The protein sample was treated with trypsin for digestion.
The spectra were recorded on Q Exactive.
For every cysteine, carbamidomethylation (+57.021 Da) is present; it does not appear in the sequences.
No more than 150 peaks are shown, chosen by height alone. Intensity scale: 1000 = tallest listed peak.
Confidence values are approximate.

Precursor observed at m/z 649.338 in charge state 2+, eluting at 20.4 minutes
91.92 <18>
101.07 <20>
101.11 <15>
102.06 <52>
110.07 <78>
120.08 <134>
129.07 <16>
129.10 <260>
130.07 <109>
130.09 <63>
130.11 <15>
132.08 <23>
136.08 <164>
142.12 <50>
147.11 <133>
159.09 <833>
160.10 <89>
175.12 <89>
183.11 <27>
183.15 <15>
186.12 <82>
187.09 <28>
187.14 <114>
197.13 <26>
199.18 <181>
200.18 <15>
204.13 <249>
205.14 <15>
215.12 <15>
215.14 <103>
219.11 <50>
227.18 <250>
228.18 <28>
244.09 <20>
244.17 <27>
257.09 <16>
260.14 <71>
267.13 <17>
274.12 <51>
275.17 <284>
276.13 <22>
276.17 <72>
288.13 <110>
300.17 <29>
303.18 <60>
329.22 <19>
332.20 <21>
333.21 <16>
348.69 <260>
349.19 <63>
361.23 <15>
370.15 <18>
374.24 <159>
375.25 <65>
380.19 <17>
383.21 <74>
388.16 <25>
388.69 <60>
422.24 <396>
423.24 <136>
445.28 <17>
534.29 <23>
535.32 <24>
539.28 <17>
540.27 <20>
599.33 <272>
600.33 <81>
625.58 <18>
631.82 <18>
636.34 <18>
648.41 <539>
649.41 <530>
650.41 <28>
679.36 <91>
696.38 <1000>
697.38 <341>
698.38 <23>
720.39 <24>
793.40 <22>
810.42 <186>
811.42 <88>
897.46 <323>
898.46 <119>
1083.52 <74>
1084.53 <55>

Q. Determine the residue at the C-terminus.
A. Arginine, R.

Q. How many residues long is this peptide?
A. Residue count: 12.

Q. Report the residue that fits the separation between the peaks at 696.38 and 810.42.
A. They sit 114.04 apart, and that matches asparagine (N) (residue mass 114.04).

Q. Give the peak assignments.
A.
175.12 y1
303.18 y3
599.33 y6
300.17 y6(2+)
696.38 y7
348.69 y7(2+)
810.42 y8
897.46 y9
215.14 b2
679.36 y7-NH3
793.40 y8-NH3
197.13 b2-H2O
383.21 b3-H2O
187.14 a2
129.07 int(GA)
260.14 int(TW-CO)
274.12 int(WS)
288.13 int(TW)
380.19 int(NPPA)
388.16 int(WSN)
101.07 immonium Q
159.09 immonium W
160.10 immonium W iso1
349.19 y7(2+) iso1
697.38 y7 iso1
811.42 y8 iso1
898.46 y9 iso1

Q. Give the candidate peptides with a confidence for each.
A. ITWSNPPAQGAR - very high

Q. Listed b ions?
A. b2.

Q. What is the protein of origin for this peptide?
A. Aspartate aminotransferase, cytoplasmic (Got1, P05201), residues 294 to 305.

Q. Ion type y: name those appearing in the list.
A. y1, y3, y6, y7, y8 and y9.

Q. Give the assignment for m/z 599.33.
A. m/z 599.33 is assigned as y6, that is, the last 6 residues (PAQGAR), charge 1+.